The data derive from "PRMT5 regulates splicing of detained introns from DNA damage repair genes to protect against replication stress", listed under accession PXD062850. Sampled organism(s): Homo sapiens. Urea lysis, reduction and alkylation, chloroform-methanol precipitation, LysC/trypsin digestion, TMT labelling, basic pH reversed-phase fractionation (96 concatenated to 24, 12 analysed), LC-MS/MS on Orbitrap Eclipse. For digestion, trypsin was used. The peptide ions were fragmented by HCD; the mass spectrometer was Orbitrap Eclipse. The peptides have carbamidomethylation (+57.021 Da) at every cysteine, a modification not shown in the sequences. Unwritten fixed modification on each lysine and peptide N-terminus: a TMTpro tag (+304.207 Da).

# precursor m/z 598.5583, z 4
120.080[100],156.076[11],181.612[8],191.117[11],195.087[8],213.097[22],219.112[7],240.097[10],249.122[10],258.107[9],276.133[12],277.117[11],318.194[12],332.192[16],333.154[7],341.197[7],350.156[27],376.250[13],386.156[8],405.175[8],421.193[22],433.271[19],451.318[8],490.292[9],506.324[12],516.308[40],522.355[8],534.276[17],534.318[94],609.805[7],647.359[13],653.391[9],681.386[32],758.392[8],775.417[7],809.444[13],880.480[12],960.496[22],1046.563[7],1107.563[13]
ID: AGTFQAFEQFGQQLLAHGH, secure, 99%
PTMs: only the fixed ones
Chemical formula: C103[13C]7H160N28[15N]2O30
Error: -2.1 ppm
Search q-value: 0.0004
Protein's organism: Homo sapiens
Measured neutral mass: 2390.204 Da
Peaks accounted for: y1 156.08 | y2 213.10 | y3 350.16 | y4 421.19 | y5 534.28 | y6 647.36 | y7 775.42 | y9 960.50 | y10 1107.56 | b1 376.25 | b2 433.27 | b3 534.32 | b4 681.39 | b5 809.44 | b6 880.48 | y2-H2O 195.09 | y7-NH3 758.39 | y11-NH3++ 609.81 | b3-H2O 516.31 | a3 506.32 | a4 653.39 | AF-CO internal 191.12 | AF internal 219.11 | EQ-H2O internal 240.10 | TF internal 249.12 | EQ internal 258.11 | FQ internal 276.13 | FE internal 277.12 | QFG internal 333.15 | FEQ internal 405.18 | F immonium 120.08